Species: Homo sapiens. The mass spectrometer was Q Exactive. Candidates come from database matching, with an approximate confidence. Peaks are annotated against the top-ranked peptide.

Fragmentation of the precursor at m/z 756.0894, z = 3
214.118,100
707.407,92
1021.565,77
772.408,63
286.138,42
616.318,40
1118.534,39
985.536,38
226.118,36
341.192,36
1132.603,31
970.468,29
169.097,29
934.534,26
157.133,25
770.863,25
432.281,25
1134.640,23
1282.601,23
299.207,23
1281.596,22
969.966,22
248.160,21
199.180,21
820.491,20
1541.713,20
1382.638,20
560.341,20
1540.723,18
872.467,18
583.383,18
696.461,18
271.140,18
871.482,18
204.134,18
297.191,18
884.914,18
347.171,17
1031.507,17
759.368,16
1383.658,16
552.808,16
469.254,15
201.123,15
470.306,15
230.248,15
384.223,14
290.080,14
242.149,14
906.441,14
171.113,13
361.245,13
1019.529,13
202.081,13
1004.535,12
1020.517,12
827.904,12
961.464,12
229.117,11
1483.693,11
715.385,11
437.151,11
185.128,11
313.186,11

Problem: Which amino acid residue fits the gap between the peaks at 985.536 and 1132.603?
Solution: Gap 147.067: phenylalanine (F), residue mass 147.068.

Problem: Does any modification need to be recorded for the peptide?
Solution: Yes, report carbamidomethylation on C7.

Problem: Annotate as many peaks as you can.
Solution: 248.160: y2 +TK | 361.245: y3 +L | 432.281: y4 +A | 560.341: y5 +Q | 707.407: y6 +F | 820.491: y7 +I | 934.534: y8 +N | 1021.565: y9 +S | 1134.640: y10 +L | 583.383: b5 | 696.461: b6 +L | 985.536: b8 +C[Carbamidomethyl]E | 1132.603: b9 +F | 1004.535: y9-NH3 | 199.180: a2 | 313.186: internal-QAL | 347.171: internal-FQA | 437.151: internal-C[Carbamidomethyl]EF

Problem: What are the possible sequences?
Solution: ILKDILC[Carbamidomethyl]EFLSNIFQALTK 99%

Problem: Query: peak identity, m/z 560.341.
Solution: m/z 560.341: y5, the last 5 residues (QALTK), charge 1+.

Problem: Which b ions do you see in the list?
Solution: b5, b6, b8 and b9.

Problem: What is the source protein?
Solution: Protein SAAL1 (SAAL1, Q96ER3), residues 395 to 413.